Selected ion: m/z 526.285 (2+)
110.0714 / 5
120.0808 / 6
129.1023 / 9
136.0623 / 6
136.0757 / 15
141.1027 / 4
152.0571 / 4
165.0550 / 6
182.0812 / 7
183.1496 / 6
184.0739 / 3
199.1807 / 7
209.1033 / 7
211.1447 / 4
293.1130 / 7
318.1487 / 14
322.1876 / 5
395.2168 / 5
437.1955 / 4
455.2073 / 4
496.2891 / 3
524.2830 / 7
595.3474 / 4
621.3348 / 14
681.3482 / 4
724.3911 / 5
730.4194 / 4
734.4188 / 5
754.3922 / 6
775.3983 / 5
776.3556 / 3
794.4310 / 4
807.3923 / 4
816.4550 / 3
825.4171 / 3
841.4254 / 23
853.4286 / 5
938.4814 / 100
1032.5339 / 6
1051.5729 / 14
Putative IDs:
- IPSSVIHPAM [0.99]
Calculated monoisotopic mass: 1050.5532 Da
Share of listed intensity explained: 53%
Order not fixed by the main ion series: S4-I6, P8-M10
Peak annotations:
110.0714 / 5 Imm-H
120.0808 / 6 ?
129.1023 / 9 ?
136.0623 / 6 ?
136.0757 / 15 ?
141.1027 / 4 ?
152.0571 / 4 ?
165.0550 / 6 ?
182.0812 / 7 ?
183.1496 / 6 a2
184.0739 / 3 ?
199.1807 / 7 ?
209.1033 / 7 ?
211.1447 / 4 b2
293.1130 / 7 ?
318.1487 / 14 y3
322.1876 / 5 ?
395.2168 / 5 ?
437.1955 / 4 y4-H2O
455.2073 / 4 y4
496.2891 / 3 ?
524.2830 / 7 ?
595.3474 / 4 ?
621.3348 / 14 PSSVIH internal
681.3482 / 4 ?
724.3911 / 5 ?
730.4194 / 4 ?
734.4188 / 5 b7
754.3922 / 6 y7
775.3983 / 5 ?
776.3556 / 3 ?
794.4310 / 4 ?
807.3923 / 4 ?
816.4550 / 3 ?
825.4171 / 3 ?
841.4254 / 23 y8
853.4286 / 5 ?
938.4814 / 100 y9
1032.5339 / 6 ?
1051.5729 / 14 ?

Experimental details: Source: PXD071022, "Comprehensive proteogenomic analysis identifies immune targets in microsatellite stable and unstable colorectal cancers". The sample was taken from Homo sapiens. The sample: material: primary tumor tissue (rectum); clinical group: rectum adenocarcinoma; extract: HLA class I peptides (W6/32 immunoprecipitation). No protease was used to prepare these peptides. Run on Orbitrap Ascend.